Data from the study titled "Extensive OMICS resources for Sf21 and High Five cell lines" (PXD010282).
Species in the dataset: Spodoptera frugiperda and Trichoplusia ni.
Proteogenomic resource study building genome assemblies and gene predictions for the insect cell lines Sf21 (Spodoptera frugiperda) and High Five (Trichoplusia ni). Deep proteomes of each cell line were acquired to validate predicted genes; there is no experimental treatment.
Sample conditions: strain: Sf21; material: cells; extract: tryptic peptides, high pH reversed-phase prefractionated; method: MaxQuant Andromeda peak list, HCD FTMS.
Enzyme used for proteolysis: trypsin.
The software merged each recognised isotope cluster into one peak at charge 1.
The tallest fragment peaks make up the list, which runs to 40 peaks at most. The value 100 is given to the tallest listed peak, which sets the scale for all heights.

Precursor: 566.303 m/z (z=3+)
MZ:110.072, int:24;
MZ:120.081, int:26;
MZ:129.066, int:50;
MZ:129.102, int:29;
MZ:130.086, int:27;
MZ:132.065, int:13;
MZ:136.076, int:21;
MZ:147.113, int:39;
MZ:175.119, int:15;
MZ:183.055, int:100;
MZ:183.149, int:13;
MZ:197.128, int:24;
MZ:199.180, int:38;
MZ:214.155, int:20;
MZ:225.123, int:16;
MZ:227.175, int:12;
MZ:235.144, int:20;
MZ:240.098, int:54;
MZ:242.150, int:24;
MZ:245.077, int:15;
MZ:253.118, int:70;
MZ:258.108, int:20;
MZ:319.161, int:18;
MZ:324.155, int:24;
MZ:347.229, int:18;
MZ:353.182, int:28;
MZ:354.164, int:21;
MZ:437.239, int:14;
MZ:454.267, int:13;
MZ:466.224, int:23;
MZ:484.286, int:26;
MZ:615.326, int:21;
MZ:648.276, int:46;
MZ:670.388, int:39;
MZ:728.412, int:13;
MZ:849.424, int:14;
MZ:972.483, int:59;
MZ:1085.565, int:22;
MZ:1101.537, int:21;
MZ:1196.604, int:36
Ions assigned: y1 +K = 147.113 | y3 +SI = 347.229 | y4 +H = 484.286 | y5 +M = 615.326 | y6 +L = 728.412 | y8 +DE = 972.483 | y9 +I = 1085.565 | b2 +EQ = 258.108 | y1-H2O = 129.102 | y1-NH3 = 130.086 | b2-H2O = 240.098 | b3-H2O = 353.182 | b3-NH3 = 354.164 | H immonium = 110.072
Top candidate: EQLIQIDELMHSIK - 99%
Elemental formula: C74H125N19O24S
Intensity explained: 36%